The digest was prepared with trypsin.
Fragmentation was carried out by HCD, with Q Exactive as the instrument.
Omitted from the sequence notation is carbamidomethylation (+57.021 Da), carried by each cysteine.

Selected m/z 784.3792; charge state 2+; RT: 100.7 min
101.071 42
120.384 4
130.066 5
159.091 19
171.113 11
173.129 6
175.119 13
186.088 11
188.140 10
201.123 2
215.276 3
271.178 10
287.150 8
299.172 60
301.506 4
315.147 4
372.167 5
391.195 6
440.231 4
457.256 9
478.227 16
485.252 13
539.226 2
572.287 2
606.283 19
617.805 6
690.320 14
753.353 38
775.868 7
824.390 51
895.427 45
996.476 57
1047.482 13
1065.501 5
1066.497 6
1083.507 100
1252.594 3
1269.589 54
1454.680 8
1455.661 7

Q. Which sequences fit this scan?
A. IGQWSTAAFQSSER [0.99]

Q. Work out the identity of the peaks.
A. immonium Q 101.071, immonium W 159.091, b2 171.113, y1 175.119, internal GQ 186.088, a3 271.178, internal QW-CO 287.150, b3 299.172, internal QW 315.147, internal GQW 372.167, y3 391.195, a4 457.256, y4 478.227, b4 485.252, b5 572.287, y5 606.283, y12-H2O^2 690.320, y6 753.353, parent-NH3^2 775.868, y7 824.390, y8 895.427, y9 996.476, y10-H2O 1065.501, y10-H2O 13C 1066.497, y10 1083.507, y11 1269.589, y13 1454.680

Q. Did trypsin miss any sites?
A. None present.

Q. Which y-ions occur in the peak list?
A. y1, y3, y4, y5, y6, y7, y8, y9, y10, y11 and y13.

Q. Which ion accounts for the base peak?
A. Identity of m/z 1083.507: y10 - the last 10 residues (STAAFQSSER), charge 1+.

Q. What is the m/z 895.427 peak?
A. The peak at m/z 895.427 is the ion y8, which here means the last 8 residues (AAFQSSER), charge 1+.